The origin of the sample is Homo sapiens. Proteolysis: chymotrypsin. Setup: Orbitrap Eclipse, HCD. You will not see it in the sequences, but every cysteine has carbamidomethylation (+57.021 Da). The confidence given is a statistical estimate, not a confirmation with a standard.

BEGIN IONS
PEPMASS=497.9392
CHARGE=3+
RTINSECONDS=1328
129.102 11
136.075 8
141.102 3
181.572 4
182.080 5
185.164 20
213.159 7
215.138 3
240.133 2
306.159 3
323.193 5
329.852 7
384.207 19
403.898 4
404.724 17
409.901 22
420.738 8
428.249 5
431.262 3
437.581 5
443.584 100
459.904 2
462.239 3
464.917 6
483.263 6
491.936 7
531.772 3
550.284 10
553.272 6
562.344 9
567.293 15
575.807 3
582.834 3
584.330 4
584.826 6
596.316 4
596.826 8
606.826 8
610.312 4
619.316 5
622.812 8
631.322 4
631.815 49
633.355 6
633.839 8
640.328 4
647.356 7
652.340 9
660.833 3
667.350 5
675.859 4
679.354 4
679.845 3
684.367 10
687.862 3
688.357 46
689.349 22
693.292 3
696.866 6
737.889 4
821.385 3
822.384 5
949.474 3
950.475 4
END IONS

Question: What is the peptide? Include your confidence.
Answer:
1. VLEARDRVGGRTY (confidence 0.99)

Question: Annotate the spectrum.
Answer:
y1 182.080
y5 553.272
y6 652.340
y7^2 404.724
y8^2 462.239
y10^2 575.807
y10^3 384.207
y11^2 640.328
y12^2 696.866
y12^3 464.917
b2 213.159
b6 684.367
b7^2 420.738
y9-17^2 531.772
y10-17^2 567.293
y11-18^2 631.322
y11-17^2 631.815
y12-18^2 687.862
y12-17^2 688.357
b11-17^2 596.826
b12-17^2 647.356
a2 185.164
precursor-18^3 491.936
immonium Y 136.075